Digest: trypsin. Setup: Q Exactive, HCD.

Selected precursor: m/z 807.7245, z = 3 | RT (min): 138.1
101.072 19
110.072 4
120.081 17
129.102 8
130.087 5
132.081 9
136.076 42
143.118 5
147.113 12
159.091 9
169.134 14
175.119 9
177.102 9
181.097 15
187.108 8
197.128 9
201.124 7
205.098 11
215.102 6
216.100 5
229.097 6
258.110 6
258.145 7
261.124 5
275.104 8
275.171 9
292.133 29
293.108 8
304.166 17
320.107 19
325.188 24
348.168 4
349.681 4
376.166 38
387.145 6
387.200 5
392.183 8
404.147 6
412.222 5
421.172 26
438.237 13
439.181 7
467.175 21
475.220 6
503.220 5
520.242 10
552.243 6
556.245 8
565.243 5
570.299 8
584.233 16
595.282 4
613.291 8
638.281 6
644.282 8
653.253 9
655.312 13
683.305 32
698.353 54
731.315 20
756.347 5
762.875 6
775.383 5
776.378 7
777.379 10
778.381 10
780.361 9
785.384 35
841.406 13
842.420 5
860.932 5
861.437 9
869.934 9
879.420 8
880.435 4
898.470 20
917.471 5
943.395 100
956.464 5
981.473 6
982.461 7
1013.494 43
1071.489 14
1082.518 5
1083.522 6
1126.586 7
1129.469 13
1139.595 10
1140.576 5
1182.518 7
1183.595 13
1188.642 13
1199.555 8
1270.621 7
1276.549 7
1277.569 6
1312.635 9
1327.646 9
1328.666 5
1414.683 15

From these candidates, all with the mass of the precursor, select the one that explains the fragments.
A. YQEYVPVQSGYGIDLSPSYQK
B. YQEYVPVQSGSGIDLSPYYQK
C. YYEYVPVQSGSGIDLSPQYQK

Candidate B. Ion matches (b and y): 13 for A, 20 for B and 3 for C.

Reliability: 0.99
Fragment assignments: y5 at 698.35; y8 at 1013.49; immonium Y at 136.08; y6 at 785.38; b5 at 683.31; b2 at 292.13; b3 at 421.17; int(PVQ) at 325.19; y7 at 898.47; immonium Q at 101.07; b4 at 584.23; y13 at 1414.68; y12-H2O++ at 655.31; y3 at 438.24; y10 at 1183.60; y1 at 147.11; int(QEYV) at 520.24; y2 at 275.17; y16++ at 869.93; b6 at 780.36; y12 at 1327.65; y16-NH3++ at 861.44; b2-NH3 at 275.10; y1-H2O at 129.10; int(EYV) at 392.18; b7 at 879.42; a4 at 556.25; y11 at 1270.62; y2-NH3 at 258.15; y9 at 1126.59; int(PYYQ) at 552.24; y14-H2O++ at 762.88; b3-NH3 at 404.15; b12-H2O at 1277.57; y1-NH3 at 130.09; int(PVQS) at 412.22; y16-H2O++ at 860.93; y5++ at 349.68